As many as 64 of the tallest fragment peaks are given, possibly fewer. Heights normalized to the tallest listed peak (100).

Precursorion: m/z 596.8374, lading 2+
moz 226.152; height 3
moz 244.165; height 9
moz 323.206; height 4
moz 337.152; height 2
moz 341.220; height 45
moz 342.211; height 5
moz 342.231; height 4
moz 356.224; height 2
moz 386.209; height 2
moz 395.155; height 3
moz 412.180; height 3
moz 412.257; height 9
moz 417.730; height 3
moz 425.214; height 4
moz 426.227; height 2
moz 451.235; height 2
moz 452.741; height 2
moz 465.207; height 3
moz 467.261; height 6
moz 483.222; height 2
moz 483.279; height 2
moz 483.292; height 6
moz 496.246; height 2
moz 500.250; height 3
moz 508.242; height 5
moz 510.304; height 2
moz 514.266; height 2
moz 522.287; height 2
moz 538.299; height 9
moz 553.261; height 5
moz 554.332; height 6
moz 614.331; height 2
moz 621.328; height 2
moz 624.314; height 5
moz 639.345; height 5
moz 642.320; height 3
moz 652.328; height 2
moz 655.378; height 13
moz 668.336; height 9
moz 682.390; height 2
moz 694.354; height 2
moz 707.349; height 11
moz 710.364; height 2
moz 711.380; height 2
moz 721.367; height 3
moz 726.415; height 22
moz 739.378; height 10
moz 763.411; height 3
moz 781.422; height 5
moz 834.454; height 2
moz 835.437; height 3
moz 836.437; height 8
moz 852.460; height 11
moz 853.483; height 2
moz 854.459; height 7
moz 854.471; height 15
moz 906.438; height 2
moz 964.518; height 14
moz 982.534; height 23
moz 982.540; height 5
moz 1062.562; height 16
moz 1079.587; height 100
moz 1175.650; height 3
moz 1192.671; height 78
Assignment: LPQQATAAAPPK
P(correct): 0.99
Mods: none
Elemental formula: C53H89N15O16
Monoisotopic mass: 1191.6612 Da
Mass error: -0.8 ppm
Intensity explained: 75%
Backbone bonds with an ion: 10 of 11
Organism: Caulobacter vibrioides
Precursor neutral mass: 1191.660 Da
Stretches of unproven order: P11-K12
Annotation:
moz 226.152; height 3; label none
moz 244.165; height 9; label y(2)
moz 323.206; height 4; label y(3)-H2O
moz 337.152; height 2; label none
moz 341.220; height 45; label y(3)
moz 342.211; height 5; label none
moz 342.231; height 4; label none
moz 356.224; height 2; label none
moz 386.209; height 2; label none
moz 395.155; height 3; label none
moz 412.180; height 3; label none
moz 412.257; height 9; label y(4)
moz 417.730; height 3; label none
moz 425.214; height 4; label int. PQQA
moz 426.227; height 2; label none
moz 451.235; height 2; label none
moz 452.741; height 2; label none
moz 465.207; height 3; label none
moz 467.261; height 6; label b(4)
moz 483.222; height 2; label none
moz 483.279; height 2; label none
moz 483.292; height 6; label y(5)
moz 496.246; height 2; label none
moz 500.250; height 3; label none
moz 508.242; height 5; label none
moz 510.304; height 2; label a(5)
moz 514.266; height 2; label none
moz 522.287; height 2; label none
moz 538.299; height 9; label b(5)
moz 553.261; height 5; label none
moz 554.332; height 6; label y(6)
moz 614.331; height 2; label none
moz 621.328; height 2; label none
moz 624.314; height 5; label none
moz 639.345; height 5; label b(6)
moz 642.320; height 3; label none
moz 652.328; height 2; label none
moz 655.378; height 13; label y(7)
moz 668.336; height 9; label none
moz 682.390; height 2; label none
moz 694.354; height 2; label none
moz 707.349; height 11; label none
moz 710.364; height 2; label none
moz 711.380; height 2; label none
moz 721.367; height 3; label none
moz 726.415; height 22; label y(8)
moz 739.378; height 10; label none
moz 763.411; height 3; label b(8)-H2O
moz 781.422; height 5; label b(8)
moz 834.454; height 2; label b(9)-H2O
moz 835.437; height 3; label b(9)-NH3
moz 836.437; height 8; label none
moz 852.460; height 11; label b(9)
moz 853.483; height 2; label none
moz 854.459; height 7; label none
moz 854.471; height 15; label y(9)
moz 906.438; height 2; label none
moz 964.518; height 14; label y(10)-H2O
moz 982.534; height 23; label y(10)
moz 982.540; height 5; label none
moz 1062.562; height 16; label y(11)-NH3
moz 1079.587; height 100; label y(11)
moz 1175.650; height 3; label none
moz 1192.671; height 78; label parent

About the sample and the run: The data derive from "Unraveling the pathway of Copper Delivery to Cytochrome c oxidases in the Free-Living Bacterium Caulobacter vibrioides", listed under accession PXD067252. Origin (species): Caulobacter vibrioides NA1000. enzyme=trypsin. Instrument for these spectra: timsTOF Pro.